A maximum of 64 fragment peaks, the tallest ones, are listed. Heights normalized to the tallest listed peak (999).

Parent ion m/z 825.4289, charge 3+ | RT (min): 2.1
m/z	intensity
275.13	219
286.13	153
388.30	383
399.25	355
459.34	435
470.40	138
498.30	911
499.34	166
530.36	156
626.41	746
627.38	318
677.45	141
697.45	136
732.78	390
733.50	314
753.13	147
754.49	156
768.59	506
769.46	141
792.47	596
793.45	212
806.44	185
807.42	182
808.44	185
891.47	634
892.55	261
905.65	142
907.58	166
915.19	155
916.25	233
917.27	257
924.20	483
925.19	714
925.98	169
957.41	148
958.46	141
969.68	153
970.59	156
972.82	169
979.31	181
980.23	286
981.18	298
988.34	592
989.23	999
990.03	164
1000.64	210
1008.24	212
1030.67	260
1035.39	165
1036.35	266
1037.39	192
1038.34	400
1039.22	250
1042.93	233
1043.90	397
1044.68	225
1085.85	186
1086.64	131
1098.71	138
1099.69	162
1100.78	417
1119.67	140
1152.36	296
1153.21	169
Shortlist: no reliable match
Neutral mass: 2473.265 Da

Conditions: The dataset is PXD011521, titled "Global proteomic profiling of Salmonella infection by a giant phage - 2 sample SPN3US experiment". Proteolysis: trypsin. The instrument in this experiment was LTQ Orbitrap Velos. MS2 resolution: low (0.5 m/z tolerance).